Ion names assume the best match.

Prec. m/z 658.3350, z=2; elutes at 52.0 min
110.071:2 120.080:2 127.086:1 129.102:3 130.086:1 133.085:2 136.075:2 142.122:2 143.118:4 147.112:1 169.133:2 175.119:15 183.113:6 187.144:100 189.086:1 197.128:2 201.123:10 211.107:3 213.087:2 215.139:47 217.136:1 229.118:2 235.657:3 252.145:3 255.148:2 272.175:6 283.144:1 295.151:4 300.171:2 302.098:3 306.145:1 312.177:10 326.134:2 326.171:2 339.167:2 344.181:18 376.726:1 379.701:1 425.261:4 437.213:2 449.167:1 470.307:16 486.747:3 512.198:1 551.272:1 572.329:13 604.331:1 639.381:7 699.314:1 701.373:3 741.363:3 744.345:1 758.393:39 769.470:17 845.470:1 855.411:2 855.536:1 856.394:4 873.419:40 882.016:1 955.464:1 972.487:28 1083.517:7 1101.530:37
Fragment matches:
- 175.119: y1 +R
- 312.177: y2 +H
- 425.261: y3 +L
- 572.329: y4 +F
- 701.373: y5 +E
- 758.393: y6 +G
- 379.701: y6++
- 873.419: y7 +D
- 437.213: y7++
- 972.487: y8 +V
- 486.747: y8++
- 1101.530: y9 +E
- 551.272: y9++
- 215.139: b2 +TL
- 344.181: b3 +E
- 744.345: b7
- 295.151: y2-NH3
- 741.363: y6-NH3
- 855.411: y7-H2O
- 856.394: y7-NH3
- 955.464: y8-NH3
- 1083.517: y9-H2O
- 197.128: b2-H2O
- 326.171: b3-H2O
- 187.144: a2
- 201.123: int EV-CO
- 211.107: int EV-H2O
- 229.118: int EV
- 302.098: int DGE
- 449.167: int DGEF
- 110.071: H immonium
- 120.080: F immonium
Proposed sequence: TLEVDGEFLHR (confident)
Precursor error: -1.0 ppm
Protein: Intercellular adhesion molecule 3 (ICAM3, P32942)
Taxon: Homo sapiens
Order not fixed by the main ion series: T1-L2

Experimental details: In terms of species, the sample is from Homo sapiens. The fragmentation method was HCD.